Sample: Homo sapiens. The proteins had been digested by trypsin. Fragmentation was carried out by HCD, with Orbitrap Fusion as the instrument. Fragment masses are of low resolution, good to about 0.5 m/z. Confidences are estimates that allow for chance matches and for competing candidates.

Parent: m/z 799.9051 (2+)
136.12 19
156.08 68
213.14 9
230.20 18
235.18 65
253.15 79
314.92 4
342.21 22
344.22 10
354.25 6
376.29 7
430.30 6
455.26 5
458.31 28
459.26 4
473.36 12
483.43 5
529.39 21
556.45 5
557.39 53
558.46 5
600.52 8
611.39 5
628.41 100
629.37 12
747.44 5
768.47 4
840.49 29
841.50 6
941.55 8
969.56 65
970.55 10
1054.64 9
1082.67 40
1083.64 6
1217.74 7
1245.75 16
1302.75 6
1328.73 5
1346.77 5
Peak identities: 136.12 Y immonium, 156.08 y(1)+, 235.18 y(2)-H2O+, 253.15 y(2)+, 344.22 b(1)+, 354.25 y(3)+, 430.30 a(2)+, 458.31 b(2)+, 459.26 b(2)+ M+1, 529.39 a(3)+, 557.39 b(3)+, 558.46 b(3)+ M+1, 600.52 a(4)+, 611.39 b(4)-NH3+, 628.41 b(4)+, 629.37 b(4)+ M+1, 840.49 b(6)+, 841.50 b(6)+ M+1, 941.55 a(7)+, 969.56 b(7)+, 970.55 b(7)+ M+1, 1054.64 a(8)+, 1082.67 b(8)+, 1083.64 b(8)+ M+1, 1217.74 a(9)+, 1245.75 b(9)+, 1328.73 b(10)-H2O+, 1346.77 b(10)+
Top hit: (tmt)-NNVAPDELYTPH
Certainty: 99%
Other contenders: none in contention
Calculated mass: 1597.7939 Da
Cleavages seen: 10 of 11
Organism: Homo sapiens
Specificity: one end was not made by the enzyme
Order not shown by the fragments: P5-D6